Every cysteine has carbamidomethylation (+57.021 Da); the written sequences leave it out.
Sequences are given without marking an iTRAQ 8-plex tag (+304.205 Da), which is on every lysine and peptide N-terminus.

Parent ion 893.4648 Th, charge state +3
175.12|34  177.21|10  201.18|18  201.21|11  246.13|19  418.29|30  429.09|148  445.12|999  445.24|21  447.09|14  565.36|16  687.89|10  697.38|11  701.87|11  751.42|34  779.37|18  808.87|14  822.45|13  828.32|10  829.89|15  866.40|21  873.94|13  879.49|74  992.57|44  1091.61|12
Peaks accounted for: y1 +R = 175.12 | y6 = 779.37 | y7 +S = 866.40 | b1 +L = 418.29 | b2 +F = 565.36 | b4 +AD = 751.42 | b5 +A = 822.45 | b6 +G = 879.49 | b7 +L = 992.57 | b8 +V = 1091.61
Match: LFADAGLVCITSFISPYTQDR
Reliability: 0.99
Chemical formula: C114[13C]7H188N29[15N]O36S
Calculated mass: 2677.3728 Da
Matched intensity: 18%
Bonds covered: 10 of 20
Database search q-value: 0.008
Neutral mass: 2677.373 Da
Stretches of unproven order: A3-D4, C9-I14, P16-D20

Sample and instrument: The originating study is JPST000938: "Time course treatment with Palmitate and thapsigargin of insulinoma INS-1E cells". The sample was taken from Rattus rattus. For digestion, trypsin was used. Mass spectrometer: LTQ Orbitrap Velos. Fragmentation method: HCD.